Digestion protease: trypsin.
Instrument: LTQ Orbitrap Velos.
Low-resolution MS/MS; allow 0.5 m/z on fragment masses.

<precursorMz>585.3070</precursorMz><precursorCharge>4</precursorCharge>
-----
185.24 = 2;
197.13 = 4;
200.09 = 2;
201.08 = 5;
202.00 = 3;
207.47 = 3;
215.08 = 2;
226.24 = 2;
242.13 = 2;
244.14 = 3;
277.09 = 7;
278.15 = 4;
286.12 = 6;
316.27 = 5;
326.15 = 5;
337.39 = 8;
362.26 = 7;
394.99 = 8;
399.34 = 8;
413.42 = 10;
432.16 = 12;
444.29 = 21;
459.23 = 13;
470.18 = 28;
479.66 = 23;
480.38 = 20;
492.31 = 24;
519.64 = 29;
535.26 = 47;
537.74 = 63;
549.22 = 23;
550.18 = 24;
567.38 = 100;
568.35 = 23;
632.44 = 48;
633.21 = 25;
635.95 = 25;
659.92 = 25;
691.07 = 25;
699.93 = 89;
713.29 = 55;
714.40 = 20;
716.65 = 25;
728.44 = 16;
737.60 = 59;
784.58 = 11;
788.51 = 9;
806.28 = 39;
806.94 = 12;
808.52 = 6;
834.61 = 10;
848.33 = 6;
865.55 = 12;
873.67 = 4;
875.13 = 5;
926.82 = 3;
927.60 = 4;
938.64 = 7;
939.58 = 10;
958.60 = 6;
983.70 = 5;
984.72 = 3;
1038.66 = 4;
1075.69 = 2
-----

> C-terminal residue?
Arginine, written R.

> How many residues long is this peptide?
Its length is 20 residues.

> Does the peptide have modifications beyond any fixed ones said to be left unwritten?
Yes, report oxidation on M5.

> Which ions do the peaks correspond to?
* 242.13 = b2
* 286.12 = y2-H2O
* 337.39 = y5^2+
* 394.99 = y6^2+
* 413.42 = b7^2+
* 432.16 = y3
* 444.29 = b4
* 537.74 = y14^3+ or y9^2+
* 632.44 = y16^3+
* 691.07 = b12^2+
* 699.93 = y18^3+
* 728.44 = b6
* 737.60 = y19^3+
* 788.51 = y6
* 806.28 = y14^2+
* 865.55 = y15-H2O^2+
* 958.60 = y8

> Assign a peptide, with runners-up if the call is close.
KISDM(+15.99)HPVEIVDAVDKLQER (firm)